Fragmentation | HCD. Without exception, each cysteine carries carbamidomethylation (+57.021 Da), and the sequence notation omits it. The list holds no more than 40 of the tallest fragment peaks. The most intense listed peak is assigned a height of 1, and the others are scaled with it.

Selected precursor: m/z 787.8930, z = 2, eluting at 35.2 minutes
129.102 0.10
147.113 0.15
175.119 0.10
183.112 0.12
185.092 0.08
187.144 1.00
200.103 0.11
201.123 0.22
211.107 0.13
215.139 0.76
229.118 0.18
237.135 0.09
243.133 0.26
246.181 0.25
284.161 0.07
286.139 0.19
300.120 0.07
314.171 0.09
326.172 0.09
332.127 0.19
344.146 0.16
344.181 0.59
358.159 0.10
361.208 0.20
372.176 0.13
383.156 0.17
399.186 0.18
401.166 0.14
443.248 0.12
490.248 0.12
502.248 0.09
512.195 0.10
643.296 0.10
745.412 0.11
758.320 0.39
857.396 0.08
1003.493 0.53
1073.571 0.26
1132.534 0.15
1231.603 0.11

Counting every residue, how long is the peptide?
A total of 14 residues.

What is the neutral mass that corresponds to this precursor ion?
First m/z − 1.00728, then × 2: 1573.771 Da.

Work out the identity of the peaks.
y1-H2O = 129.102 | y1 = 147.113 | int PS = 185.092 | a2 = 187.144 | int EV-CO = 201.123 | int EV-H2O = 211.107 | b2 = 215.139 | int EV = 229.118 | int LE = 243.133 | y2 = 246.181 | int PSD = 300.120 | b3-H2O = 326.172 | int EN[Deamidated]V = 344.146 | b3 = 344.181 | int EVE = 358.159 | y3 = 361.208 | int PSDT = 401.166 | b4 = 443.248 | y4 = 490.248 | y9^2+ = 502.248 | int PSDTIE = 643.296 | y9 = 1003.493 | y10 = 1132.534 | y11 = 1231.603

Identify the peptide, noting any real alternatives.
TLEVEPSDTIEN[Deamidated]VK
P(correct): 99%

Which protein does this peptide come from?
Ubiquitin-ribosomal protein eL40 fusion protein (UBA52, P62987), residues 14 to 27 (other genes whose proteins hold it: 3).

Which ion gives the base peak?
Ion: a2. m/z: 187.144. Corresponds to the first 2 residues (TL), charge 1+, minus CO.